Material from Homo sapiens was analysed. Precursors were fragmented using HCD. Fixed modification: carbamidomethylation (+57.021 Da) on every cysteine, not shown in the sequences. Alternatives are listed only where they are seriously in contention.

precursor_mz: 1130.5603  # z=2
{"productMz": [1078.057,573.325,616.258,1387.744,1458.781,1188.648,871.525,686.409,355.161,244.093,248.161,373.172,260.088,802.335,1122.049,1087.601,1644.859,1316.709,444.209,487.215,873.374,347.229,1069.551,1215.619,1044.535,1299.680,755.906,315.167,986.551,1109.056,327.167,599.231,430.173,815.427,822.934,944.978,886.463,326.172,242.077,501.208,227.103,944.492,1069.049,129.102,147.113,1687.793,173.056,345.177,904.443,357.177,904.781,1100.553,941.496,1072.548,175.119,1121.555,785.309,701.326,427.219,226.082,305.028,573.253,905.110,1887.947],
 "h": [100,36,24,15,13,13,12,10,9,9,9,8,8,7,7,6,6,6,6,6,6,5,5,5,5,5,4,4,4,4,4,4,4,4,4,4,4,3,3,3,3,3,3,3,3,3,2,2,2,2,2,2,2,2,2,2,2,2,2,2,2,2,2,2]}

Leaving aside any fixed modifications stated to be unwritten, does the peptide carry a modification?
Modified: yes (carbamylation on the N-terminus and deamidation on Q1).

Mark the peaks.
[(573.325, "y5"), (616.258, "b5"), (1387.744, "y13"), (1458.781, "y14"), (1188.648, "y11"), (871.525, "y8"), (686.409, "y6"), (355.161, "b3-H2O"), (244.093, "internal NE"), (248.161, "y2"), (373.172, "b3"), (260.088, "b2"), (802.335, "b6"), (1122.049, "precursor-NH3²⁺"), (1087.601, "y10"), (1644.859, "y15"), (1316.709, "y12"), (444.209, "internal SINE"), (487.215, "b4"), (873.374, "b7"), (347.229, "y3"), (1044.535, "y19²⁺"), (1299.680, "y12-NH3"), (315.167, "internal SIN"), (986.551, "y9"), (599.231, "b5-NH3"), (430.173, "internal NEW"), (822.934, "y15²⁺"), (326.172, "internal PEV"), (242.077, "b2-H2O"), (501.208, "internal NEWA"), (227.103, "internal PE"), (129.102, "y1-H2O"), (147.113, "y1"), (1687.793, "b15"), (173.056, "b1"), (345.177, "a3"), (357.177, "internal INE"), (1121.555, "precursor-H2O²⁺"), (785.309, "b6-NH3"), (427.219, "internal PEVT"), (226.082, "internal NE-H2O"), (1887.947, "y17")]

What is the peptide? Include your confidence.
(+43.01)-Q(+0.98)SINEWAAQTTDGKLPEVTK
Reliability: 0.99
Other contenders: nothing close

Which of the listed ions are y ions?
y1, y2, y3, y5, y6, y8, y9, y10, y11, y12, y13, y14, y15, y17 and y19.

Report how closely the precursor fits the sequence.
Computed m/z 1130.5582, giving +1.8 ppm error.

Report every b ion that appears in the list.
b1, b2, b3, b4, b5, b6, b7 and b15.

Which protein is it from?
Serpin H1 (SERPINH1, P50454), residues 171 to 190.